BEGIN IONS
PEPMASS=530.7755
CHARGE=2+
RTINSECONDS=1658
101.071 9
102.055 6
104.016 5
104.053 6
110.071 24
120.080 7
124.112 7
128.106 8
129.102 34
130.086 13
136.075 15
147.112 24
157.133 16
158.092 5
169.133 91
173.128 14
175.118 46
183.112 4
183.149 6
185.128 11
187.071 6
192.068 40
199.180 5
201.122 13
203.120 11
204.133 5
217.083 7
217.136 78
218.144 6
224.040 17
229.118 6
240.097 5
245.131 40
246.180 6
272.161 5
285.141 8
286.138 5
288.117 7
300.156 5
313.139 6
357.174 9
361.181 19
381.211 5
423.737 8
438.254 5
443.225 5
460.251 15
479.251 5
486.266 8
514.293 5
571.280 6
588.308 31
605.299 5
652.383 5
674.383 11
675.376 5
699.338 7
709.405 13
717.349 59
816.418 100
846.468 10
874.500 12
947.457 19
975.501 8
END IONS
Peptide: LMVEQVGER
How sure: 0.99
Precursor mass error: -1.7 ppm
Neutral mass: 1059.536 Da
Order taken from the database: G7-E8
Peak labels:
  101.071 imm Q
  102.055 imm E
  104.053 imm M
  158.092 y(1)-NH3
  175.118 y(1)
  187.071 GE internal
  201.122 VE-CO internal
  217.136 a(2)
  229.118 VE internal
  245.131 b(2)
  286.138 VGE internal
  357.174 VEQ internal
  361.181 y(3)
  443.225 y(4)-NH3
  460.251 y(4)
  571.280 y(5)-NH3
  588.308 y(5)
  699.338 y(6)-H2O
  717.349 y(6)
  816.418 y(7)
  947.457 y(8)

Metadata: The protease here was trypsin. Spectrometer: Q Exactive HF.